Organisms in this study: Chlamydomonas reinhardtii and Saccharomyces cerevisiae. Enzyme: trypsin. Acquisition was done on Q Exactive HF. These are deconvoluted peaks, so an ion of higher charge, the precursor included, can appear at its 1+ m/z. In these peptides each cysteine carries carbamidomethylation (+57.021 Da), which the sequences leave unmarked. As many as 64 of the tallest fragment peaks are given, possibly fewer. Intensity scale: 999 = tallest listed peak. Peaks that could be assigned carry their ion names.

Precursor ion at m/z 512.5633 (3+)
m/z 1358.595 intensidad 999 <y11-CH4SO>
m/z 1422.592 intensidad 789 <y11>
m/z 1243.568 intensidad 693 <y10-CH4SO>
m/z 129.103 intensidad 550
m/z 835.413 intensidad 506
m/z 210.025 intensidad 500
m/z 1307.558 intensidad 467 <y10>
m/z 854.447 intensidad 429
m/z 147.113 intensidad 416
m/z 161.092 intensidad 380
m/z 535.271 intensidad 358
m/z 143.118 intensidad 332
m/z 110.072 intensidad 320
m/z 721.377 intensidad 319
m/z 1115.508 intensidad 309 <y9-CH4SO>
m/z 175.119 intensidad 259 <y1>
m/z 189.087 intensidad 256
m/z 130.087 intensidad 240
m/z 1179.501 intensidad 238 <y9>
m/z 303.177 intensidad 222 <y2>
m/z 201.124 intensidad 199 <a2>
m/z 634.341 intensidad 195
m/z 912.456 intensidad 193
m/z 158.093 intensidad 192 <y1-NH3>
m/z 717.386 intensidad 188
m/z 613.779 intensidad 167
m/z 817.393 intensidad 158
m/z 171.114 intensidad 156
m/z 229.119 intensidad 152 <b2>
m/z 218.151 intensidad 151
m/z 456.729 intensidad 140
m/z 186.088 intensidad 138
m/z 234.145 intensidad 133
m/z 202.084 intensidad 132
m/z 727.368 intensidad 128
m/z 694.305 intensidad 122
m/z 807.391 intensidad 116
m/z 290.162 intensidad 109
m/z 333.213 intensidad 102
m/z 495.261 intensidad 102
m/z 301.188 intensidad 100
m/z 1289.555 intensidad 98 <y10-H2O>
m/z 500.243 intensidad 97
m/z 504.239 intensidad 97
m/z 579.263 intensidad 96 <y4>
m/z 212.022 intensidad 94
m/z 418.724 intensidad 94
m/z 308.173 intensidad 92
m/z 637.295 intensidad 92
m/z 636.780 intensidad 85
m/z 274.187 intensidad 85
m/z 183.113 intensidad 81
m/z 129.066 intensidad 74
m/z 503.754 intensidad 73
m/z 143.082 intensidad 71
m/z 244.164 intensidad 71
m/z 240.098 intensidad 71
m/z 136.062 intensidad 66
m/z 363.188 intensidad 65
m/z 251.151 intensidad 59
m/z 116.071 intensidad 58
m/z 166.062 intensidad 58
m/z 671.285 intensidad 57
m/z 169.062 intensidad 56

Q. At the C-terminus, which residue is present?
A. R, arginine.

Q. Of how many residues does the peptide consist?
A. The peptide has 12 residues.

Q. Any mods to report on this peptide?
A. Yes. Mods: oxidation on M9.

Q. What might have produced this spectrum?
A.
1. IDQGEREEM[+15.9949]EQR (prob. 98%)

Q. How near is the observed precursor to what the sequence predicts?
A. With a calculated m/z of 512.5633, the error comes to -0.1 ppm.

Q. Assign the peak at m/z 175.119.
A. m/z 175.119 is due to y1, that is, the last residue (R), charge 1+.

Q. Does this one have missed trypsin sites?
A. Missed after R6; count 1.